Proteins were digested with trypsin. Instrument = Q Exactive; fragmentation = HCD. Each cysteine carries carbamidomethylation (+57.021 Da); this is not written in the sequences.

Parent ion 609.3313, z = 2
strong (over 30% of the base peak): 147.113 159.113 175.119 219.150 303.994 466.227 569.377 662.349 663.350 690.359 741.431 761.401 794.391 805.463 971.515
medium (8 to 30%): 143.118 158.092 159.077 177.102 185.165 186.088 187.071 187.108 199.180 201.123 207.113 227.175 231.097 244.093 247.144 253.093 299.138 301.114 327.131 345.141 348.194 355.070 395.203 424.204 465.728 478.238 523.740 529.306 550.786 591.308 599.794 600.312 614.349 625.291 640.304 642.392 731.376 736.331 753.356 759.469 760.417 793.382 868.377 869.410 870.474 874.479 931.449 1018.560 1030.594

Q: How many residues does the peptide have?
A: The peptide has 11 residues.

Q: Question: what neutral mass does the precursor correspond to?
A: 1216.648 Da, found by subtracting 1.00728 from the m/z and multiplying the difference by 2.

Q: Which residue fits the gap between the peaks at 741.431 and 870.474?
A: The residue matching the gap of 129.043 is glutamate (E), residue mass 129.043.

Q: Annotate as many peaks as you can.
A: y5 (569.377), y9 (971.515), a2 (219.150), y1 (175.119), y7 (741.431), y8 (870.474), b2 (247.144), y1-NH3 (158.092), y10-H2O 2+ (550.786), b3 (348.194)

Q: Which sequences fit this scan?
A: VFTEGDPLALR
Assignment confidence: confident, 98%